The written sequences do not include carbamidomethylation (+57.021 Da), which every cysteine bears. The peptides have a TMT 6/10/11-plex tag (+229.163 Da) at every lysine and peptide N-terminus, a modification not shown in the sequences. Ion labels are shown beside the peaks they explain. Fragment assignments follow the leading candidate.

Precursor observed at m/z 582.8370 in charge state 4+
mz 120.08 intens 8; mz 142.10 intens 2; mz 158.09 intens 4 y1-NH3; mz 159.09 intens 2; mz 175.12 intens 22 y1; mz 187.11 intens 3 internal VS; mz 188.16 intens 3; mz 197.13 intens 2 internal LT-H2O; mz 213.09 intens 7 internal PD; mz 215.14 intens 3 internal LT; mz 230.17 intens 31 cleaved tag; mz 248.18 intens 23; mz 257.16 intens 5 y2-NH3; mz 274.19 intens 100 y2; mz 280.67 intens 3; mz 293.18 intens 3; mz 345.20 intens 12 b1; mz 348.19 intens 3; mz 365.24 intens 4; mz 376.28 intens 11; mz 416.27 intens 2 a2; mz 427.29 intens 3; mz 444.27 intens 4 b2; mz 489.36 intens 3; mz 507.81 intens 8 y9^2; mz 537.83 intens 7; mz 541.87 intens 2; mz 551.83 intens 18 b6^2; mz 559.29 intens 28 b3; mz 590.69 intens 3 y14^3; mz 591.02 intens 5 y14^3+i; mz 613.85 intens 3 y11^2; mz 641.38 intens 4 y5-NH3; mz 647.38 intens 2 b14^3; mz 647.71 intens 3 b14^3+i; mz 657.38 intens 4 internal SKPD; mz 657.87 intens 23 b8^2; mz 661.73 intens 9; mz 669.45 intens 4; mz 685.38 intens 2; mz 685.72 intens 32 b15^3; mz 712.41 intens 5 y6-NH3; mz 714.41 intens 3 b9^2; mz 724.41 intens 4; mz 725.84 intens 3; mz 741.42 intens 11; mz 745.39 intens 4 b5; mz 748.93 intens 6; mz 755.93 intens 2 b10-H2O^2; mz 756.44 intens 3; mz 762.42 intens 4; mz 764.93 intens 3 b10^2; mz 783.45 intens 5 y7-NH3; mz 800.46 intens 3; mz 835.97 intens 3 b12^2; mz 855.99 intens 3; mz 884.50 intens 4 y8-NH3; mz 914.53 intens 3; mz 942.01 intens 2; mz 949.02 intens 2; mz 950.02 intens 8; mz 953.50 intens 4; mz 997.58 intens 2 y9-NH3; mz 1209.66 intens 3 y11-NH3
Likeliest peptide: DVDVSKPDLTAALRDVR - confident, 99%
Modified residues: only the fixed ones
Mass error: -1.1 ppm
Share of listed intensity explained: 71%
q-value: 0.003
Protein's organism: Homo sapiens
Cleavage: one end was not made by the enzyme
Stretches of unproven order: V4-S5, P7-D8, L13-R14

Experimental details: Sample from Homo sapiens. Proteins were subjected to digestion with trypsin. Setup: Q Exactive, HCD.